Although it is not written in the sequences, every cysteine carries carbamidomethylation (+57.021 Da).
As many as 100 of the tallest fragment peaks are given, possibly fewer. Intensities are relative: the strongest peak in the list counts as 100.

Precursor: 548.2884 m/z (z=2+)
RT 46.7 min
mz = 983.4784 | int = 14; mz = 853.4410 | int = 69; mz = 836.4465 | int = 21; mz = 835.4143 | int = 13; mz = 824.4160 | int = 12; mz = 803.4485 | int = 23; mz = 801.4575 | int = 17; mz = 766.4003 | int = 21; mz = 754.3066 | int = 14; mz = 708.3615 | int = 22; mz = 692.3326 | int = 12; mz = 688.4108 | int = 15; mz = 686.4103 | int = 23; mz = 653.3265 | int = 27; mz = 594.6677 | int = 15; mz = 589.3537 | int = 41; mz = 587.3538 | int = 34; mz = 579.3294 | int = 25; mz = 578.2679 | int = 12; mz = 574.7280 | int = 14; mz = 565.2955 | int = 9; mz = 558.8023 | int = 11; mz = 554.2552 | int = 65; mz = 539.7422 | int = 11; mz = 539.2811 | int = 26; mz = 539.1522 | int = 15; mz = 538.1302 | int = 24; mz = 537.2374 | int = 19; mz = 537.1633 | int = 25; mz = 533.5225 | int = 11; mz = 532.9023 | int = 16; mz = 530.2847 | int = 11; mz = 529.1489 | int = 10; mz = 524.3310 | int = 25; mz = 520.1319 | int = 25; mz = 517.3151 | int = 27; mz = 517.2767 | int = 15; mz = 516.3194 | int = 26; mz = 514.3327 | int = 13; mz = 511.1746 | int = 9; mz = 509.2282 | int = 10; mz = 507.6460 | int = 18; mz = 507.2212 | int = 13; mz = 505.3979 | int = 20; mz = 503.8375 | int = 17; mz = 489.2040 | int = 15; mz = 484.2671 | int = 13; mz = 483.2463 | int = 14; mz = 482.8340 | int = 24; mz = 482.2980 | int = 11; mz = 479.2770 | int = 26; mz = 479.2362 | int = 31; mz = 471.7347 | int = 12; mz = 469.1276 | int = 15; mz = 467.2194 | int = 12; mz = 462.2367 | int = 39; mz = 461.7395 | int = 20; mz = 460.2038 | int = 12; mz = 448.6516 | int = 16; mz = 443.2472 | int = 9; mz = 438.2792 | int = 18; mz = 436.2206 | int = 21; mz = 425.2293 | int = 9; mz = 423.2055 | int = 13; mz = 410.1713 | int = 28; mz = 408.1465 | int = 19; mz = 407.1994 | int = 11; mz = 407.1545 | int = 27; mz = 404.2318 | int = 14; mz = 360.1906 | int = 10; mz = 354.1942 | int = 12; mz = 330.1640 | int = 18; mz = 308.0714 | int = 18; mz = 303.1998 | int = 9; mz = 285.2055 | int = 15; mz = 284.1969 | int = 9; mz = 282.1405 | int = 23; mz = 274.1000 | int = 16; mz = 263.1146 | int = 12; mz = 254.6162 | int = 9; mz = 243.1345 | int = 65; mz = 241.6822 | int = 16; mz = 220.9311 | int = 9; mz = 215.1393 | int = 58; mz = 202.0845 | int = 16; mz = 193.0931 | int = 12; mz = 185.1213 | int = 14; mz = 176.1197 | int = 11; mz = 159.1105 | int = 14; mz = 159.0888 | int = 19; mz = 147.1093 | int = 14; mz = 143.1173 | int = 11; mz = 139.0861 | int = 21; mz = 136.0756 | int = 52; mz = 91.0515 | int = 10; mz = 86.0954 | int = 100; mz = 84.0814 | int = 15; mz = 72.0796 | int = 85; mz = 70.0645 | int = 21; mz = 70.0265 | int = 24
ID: LESLVSEYR [secure]
Modifications: none
Calculated monoisotopic mass: 1094.5608 Da
Intensity explained: 31%
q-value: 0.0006
Protein: Replication factor A (rpaA, I3R1A8)
Protein positions: 30-38
Organism: Haloferax mediterranei
Precursor neutral mass: 1094.562 Da
Residues the ladder does not order: L1-E2, E7-R9
Matched peaks:
* 86.0954 = immonium L/I
* 72.0796 = immonium V
* 853.4410 = y7
* 243.1345 = b2
* 554.2552 = y4
* 215.1393 = a2
* 136.0756 = immonium Y
* 653.3265 = y5
* 539.2811 = prec-H2O^2+
* 766.4003 = y6
* 537.2374 = y4-NH3
* 330.1640 = b3
* 835.4143 = y7-H2O
* 467.2194 = y3
* 443.2472 = b4

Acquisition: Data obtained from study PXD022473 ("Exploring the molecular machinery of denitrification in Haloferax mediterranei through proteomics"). The biological material was derived from Haloferax mediterranei ATCC 33500. Conditions of this sample: strain: R-4 (ATCC 33500); material: membrane fraction (detergent micelles); genotype: wild type; treatment: anaerobic with 50 mM nitrate (denitrifying); time: 6 days anaerobic incubation; medium: 20% salt water with 0.5% yeast extract; extract: Triton X-100 solubilised membrane proteins; method: reversed-phase peptide LC, positive ESI QTOF, Auto MS/MS. Digestion was done with trypsin. Peptide fragmentation: CID.